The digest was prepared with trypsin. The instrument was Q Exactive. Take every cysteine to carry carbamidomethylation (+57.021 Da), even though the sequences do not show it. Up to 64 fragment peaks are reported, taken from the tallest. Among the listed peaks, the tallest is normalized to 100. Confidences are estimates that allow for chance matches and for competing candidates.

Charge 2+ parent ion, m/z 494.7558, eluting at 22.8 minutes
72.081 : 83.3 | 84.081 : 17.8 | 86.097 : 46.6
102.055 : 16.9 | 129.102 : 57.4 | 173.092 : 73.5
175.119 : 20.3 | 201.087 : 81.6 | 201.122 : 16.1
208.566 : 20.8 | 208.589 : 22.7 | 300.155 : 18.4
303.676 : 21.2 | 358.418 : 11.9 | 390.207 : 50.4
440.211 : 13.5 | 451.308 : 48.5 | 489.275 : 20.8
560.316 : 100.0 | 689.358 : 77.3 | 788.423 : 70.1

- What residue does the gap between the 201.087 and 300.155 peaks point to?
  The residue matching the gap of 99.068 is valine (V), residue mass 99.068.

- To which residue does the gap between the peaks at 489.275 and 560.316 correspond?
  The gap amounts to 71.041; the matching residue is alanine (A) at residue mass 71.037.

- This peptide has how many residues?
  Number of residues: 10.

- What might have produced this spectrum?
  AEVEAVSAGR (almost certain, 99%)

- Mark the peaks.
  175.119 -> y1+; 390.207 -> y4+; 489.275 -> y5+; 560.316 -> y6+; 689.358 -> y7+; 788.423 -> y8+; 201.087 -> b2+; 300.155 -> b3+; 173.092 -> a2+; 72.081 -> immonium V; 102.055 -> immonium E

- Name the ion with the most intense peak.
  mz=560.316; ion=y6+; description=the last 6 residues (AVSAGR), charge 1+

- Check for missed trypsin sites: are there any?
  No, none.